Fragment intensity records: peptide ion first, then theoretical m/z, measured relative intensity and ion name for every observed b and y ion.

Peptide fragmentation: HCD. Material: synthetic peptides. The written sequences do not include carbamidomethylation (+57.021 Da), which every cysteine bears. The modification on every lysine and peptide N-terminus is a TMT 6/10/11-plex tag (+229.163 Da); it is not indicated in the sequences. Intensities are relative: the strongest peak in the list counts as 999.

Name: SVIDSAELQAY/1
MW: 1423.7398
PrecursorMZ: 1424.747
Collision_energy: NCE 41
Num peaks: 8
317.202 759 b1
416.271 609 b2
529.355 200 b3
644.382 999 b4
731.414 490 b5
802.451 240 b6
931.493 240 b7
1044.578 30 b8

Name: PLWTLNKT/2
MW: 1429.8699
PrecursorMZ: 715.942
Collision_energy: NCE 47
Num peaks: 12
327.223 110 b1
440.307 999 b2
477.323 220 y2
591.366 250 y3
626.386 450 b3
704.450 210 y4
727.434 320 b4
805.498 150 y5
840.518 80 b5
954.561 80 b6
991.577 60 y6
1104.661 20 y7

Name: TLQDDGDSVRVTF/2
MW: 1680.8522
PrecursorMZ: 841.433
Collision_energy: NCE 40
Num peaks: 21
166.086 90 y1
267.134 160 y2
331.218 719 b1
444.302 380 b2
522.303 70 y4
572.361 310 b3
621.372 100 y5
658.836 160 b10(2+)
687.387 420 b4
708.404 999 y6
802.414 420 b5
823.431 30 y7
859.436 100 b6
880.452 719 y8
974.463 430 b7
995.479 310 y9
1061.495 200 b8
1110.506 70 y10
1160.563 80 b9
1238.565 60 y11
1351.649 90 y12

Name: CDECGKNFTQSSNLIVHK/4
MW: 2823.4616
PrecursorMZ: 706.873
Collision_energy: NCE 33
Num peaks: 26
257.171 567 y2(2+)
306.705 297 y3(2+)
363.247 95 y4(2+)
376.276 607 y1
419.789 27 y5(2+)
476.811 27 y6(2+)
505.228 67 b2
513.335 999 y2
520.327 27 y7(2+)
604.794 122 b6(2+)
612.403 864 y3
634.270 27 b3
661.815 162 b7(2+)
725.487 243 y4
735.349 216 b8(2+)
774.088 27 y16(3+)
785.873 203 b9(2+)
817.072 27 b17(3+)
838.571 27 y5
849.903 243 b10(2+)
893.419 108 b11(2+)
936.935 108 b12(2+)
993.956 716 b13(2+)
1050.498 459 b14(2+)
1107.040 149 b15(2+)
1156.574 67 b16(2+)

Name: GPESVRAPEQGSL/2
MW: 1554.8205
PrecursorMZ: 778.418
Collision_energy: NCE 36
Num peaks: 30
132.102 170 y1
219.134 230 y2
276.155 40 y3
287.192 999 b1
384.244 40 b2
404.214 160 y4
428.248 829 b6(2+)
463.766 220 b7(2+)
512.293 80 b8(2+)
513.287 529 b3
533.257 20 y5
576.814 829 b9(2+)
600.319 320 b4
630.309 330 y6
635.325 10 y12(2+)
640.843 350 b10(2+)
669.354 300 b11(2+)
699.387 410 b5
701.346 160 y7
712.870 420 b12(2+)
855.489 130 b6
857.448 90 y8
926.526 40 b7
956.516 80 y9
1043.548 270 y10
1152.621 60 b9
1172.591 30 y11
1269.643 300 y12
1280.680 20 b10
1337.701 20 b11

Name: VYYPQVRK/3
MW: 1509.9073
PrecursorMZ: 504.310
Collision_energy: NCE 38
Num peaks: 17
266.692 50 y2(2+)
316.226 40 y3(2+)
329.239 460 b1
376.276 879 y1
380.256 10 y4(2+)
428.782 250 y5(2+)
492.302 929 b2
510.314 190 y6(2+)
532.377 40 y2
568.327 130 b7(2+)
591.845 669 y7(2+)
655.365 999 b3
856.557 190 y5
880.477 130 b5
979.545 40 b6
1019.620 40 y6
1182.683 60 y7

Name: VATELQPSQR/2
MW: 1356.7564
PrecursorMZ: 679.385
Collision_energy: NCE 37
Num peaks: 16
175.119 589 y1
303.178 70 y2
329.239 699 b1
390.210 30 y3
400.276 330 b2
487.262 460 y4
501.323 230 b3
615.321 110 y5
630.366 879 b4
728.405 450 y6
743.450 649 b5
857.448 150 y7
871.509 929 b6
958.495 350 y8
1029.532 999 y9
1055.593 70 b8

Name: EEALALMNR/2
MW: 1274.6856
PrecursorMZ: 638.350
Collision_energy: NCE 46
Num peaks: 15
175.119 589 y1
289.162 80 y2
359.213 320 b1
420.202 100 y3
459.247 20 y8(2+)
488.255 599 b2
533.286 70 y4
559.292 999 b3
604.324 80 y5
672.377 949 b4
717.408 50 y6
743.414 719 b5
788.445 150 y7
856.498 80 b6
917.487 90 y8

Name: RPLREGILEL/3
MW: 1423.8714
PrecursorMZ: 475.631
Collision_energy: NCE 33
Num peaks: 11
132.102 531 y1
193.639 149 b1(2+)
261.145 85 y2
376.758 64 b4(2+)
386.271 85 b1
441.280 85 b5(2+)
469.790 170 b6(2+)
526.332 468 b7(2+)
582.874 659 b8(2+)
647.396 999 b9(2+)
1039.615 43 y9

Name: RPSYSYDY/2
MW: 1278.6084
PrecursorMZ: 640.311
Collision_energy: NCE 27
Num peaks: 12
182.081 70 y1
297.108 80 y2
367.213 10 b4(2+)
386.271 50 b1
410.729 40 b5(2+)
492.261 80 b6(2+)
549.775 999 b7(2+)
733.419 20 b4
820.451 50 b5
894.352 20 y7
983.515 50 b6
1098.542 60 b7

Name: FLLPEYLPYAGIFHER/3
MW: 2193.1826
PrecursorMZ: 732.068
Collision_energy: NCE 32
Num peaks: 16
175.119 50 y1
304.162 30 y2
377.239 40 b1
441.220 50 y3
490.323 130 b2
545.277 460 y9(2+)
588.289 140 y4
601.819 40 y10(2+)
603.407 639 b3
701.373 40 y5
758.394 280 y6
829.502 729 b5
992.565 609 b6
1089.548 999 y9
1105.650 270 b7
1202.632 40 y10